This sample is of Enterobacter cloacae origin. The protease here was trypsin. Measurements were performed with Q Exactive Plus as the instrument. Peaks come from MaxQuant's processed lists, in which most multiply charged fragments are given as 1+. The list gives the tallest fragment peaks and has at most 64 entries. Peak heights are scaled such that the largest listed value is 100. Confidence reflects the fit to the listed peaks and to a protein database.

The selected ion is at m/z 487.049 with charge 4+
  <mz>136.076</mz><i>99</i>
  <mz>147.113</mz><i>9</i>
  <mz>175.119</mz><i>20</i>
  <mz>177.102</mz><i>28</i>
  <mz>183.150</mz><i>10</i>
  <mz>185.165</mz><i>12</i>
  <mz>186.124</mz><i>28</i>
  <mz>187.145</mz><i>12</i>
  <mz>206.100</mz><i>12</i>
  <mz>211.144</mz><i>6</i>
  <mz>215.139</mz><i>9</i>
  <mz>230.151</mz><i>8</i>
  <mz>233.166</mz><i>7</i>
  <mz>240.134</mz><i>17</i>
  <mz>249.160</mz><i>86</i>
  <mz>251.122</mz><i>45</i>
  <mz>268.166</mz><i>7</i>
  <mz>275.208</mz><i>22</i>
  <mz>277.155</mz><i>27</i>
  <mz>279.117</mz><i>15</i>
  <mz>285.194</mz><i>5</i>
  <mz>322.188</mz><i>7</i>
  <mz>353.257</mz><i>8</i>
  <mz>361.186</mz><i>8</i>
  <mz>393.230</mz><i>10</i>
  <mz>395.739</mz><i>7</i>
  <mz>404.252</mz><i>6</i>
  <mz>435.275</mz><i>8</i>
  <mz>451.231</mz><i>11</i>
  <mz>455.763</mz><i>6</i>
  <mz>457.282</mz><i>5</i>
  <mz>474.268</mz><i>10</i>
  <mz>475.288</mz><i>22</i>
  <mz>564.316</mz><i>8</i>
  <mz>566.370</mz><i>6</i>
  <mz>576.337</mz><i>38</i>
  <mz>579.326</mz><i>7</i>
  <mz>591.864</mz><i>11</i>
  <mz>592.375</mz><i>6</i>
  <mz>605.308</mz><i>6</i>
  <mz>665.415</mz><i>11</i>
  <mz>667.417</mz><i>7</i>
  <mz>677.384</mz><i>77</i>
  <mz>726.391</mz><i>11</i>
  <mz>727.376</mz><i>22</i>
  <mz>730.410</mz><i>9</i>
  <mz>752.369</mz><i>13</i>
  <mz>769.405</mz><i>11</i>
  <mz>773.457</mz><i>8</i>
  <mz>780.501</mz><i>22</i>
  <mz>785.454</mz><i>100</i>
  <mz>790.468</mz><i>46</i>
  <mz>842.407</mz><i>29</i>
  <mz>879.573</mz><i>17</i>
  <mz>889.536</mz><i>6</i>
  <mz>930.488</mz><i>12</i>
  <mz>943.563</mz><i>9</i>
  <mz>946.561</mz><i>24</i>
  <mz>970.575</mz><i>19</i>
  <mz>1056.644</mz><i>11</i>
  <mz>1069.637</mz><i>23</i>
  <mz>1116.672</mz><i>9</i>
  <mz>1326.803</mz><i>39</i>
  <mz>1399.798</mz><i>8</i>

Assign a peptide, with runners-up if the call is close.
LYLTKPLGIGVLTTAEKK
Estimated confidence: 0.99

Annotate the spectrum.
imm. Y (136.076); a2+ (249.160); y6+ (677.384); y7+ (790.468); y13+ (1326.803); y5+ (576.337); b2+ (277.155); y9+ (946.561); y2+ (275.208); y4+ (475.288); int. LT-CO (187.145); b10+ (1056.644); int. PL-CO (183.150); y1+ (147.113); y11+ (1116.672); int. LT (215.139); int. TK (230.151); y7++ (395.739); int. PLG (268.166); y8+ (889.536); y3+ (404.252); int. PL (211.144); y4-H2O+ (457.282)

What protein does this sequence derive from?
Selenide, water dikinase (selD, A0A7H8UHW2), residues 174 to 191.

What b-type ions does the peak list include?
b2 and b10.